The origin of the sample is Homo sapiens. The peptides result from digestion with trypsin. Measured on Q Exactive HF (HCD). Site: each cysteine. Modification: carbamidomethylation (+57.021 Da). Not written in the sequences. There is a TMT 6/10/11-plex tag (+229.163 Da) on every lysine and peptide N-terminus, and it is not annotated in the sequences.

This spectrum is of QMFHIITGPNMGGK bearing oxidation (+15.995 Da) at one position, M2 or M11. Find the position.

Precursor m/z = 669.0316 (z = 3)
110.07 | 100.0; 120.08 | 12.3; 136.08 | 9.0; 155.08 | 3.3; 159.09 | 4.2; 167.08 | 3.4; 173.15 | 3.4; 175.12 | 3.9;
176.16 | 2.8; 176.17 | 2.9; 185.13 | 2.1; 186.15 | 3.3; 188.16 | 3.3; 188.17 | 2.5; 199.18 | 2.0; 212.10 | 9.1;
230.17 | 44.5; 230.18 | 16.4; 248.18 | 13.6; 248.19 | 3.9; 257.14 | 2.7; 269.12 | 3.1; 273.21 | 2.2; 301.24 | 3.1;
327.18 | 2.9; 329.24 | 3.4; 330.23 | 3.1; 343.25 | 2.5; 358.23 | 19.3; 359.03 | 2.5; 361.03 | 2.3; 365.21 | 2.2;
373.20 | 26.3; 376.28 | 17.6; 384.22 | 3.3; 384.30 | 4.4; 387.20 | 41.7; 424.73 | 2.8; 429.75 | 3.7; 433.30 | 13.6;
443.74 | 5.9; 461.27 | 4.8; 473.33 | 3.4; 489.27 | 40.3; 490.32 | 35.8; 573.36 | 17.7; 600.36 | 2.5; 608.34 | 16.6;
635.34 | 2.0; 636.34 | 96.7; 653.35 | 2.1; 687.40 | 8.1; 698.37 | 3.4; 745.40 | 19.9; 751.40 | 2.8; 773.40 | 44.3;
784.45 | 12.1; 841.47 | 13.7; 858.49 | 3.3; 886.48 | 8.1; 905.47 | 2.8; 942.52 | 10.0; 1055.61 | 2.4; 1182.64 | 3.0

b4++ at 387.20, b3 at 636.34 and b4 at 773.40 will fit M11 but will not fit M2. Localized to M11: QMFHIITGPNM[Oxidation]GGK.

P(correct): 99%
Matched peaks: {"y1": 376.28, "y2": 433.30, "y3": 490.32, "y5": 751.40, "y6++": 424.73, "y7": 905.47, "b1": 358.23, "b2": 489.27, "b3": 636.34, "b4": 773.40, "b4++": 387.20, "b5": 886.48, "b5++": 443.74, "y4-CH4SO": 573.36, "y5-CH4SO": 687.40, "y6-CH4SO": 784.45, "y7-CH4SO": 841.47, "y8-CH4SO": 942.52, "y9-CH4SO": 1055.61, "a1": 330.23, "a2": 461.27, "a3": 608.34, "a4": 745.40, "a5": 858.49, "internal-GP": 155.08, "internal-PN": 212.10, "internal-GPN": 269.12, "imm H": 110.07, "imm F": 120.08, "tag ion": 230.17}